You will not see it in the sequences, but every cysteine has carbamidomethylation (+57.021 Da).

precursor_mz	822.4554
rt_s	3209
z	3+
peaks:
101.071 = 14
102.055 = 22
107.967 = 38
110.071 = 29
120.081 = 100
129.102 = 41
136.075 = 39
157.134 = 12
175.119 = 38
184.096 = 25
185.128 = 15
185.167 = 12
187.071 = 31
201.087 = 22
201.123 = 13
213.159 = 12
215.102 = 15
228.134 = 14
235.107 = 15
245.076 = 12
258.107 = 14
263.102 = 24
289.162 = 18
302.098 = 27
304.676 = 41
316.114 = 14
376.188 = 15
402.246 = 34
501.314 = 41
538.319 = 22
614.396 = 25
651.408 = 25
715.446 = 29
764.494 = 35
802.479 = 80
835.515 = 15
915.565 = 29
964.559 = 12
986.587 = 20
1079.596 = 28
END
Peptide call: K[Succinyl]PLVIIAEDVDGEALSTLVLNR (prob. 0.99)
Modifications: succinylation on K1 | Molecular formula: C109H185N27O37 | Cleavages seen: 13 of 21 | Species: Mus musculus | Neutral mass: 2464.344 Da
Peak assignments:
y7: 802.479
y4: 501.314
y1: 175.119
b6: 764.494
y3: 402.246
internal GE: 187.071
y6: 715.446
y8: 915.565
b9: 1079.596
internal DGE: 302.098
y5: 614.396
b5: 651.408
imm. E: 102.055
b4: 538.319
internal AE: 201.087
y9: 986.587
y2: 289.162
internal IA: 185.128
internal DV: 215.102
internal AED: 316.114
internal LN: 228.134
internal GEA: 258.107
a1: 201.123
internal ED: 245.076
internal LV-CO: 185.167
internal LV: 213.159
internal IA-CO: 157.134

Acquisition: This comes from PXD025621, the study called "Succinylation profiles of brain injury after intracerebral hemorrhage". The analysed material came from Mus musculus. enzyme=trypsin. Instrument: Q Exactive HF (fragmentation by HCD).